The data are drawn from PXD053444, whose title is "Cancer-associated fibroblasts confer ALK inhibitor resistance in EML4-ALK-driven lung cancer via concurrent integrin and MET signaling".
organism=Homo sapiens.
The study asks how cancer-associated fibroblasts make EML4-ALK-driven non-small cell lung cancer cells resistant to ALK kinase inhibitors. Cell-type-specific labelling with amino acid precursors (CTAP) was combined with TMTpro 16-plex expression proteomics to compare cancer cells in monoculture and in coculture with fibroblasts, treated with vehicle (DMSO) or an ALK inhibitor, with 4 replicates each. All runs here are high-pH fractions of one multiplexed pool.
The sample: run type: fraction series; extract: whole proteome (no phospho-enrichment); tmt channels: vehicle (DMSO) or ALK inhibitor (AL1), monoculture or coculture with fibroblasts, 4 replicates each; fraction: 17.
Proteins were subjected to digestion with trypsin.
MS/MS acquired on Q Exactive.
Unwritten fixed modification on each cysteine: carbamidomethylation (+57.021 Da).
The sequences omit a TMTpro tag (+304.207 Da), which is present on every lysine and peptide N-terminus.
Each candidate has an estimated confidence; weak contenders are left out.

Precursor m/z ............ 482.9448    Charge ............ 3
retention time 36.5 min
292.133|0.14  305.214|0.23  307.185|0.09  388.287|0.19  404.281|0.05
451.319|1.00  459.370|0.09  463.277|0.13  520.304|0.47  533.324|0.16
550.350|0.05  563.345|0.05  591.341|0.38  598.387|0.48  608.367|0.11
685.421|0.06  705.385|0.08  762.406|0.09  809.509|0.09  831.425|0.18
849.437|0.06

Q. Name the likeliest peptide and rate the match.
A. GTGANGSFK (99%)

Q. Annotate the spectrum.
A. whole tag at 305.214; y1 at 451.319; b3 at 520.304; a4 at 563.345; b4 at 591.341; y2 at 598.387; y3 at 685.421; b5 at 705.385; b6 at 762.406; b7-H2O at 831.425; b7 at 849.437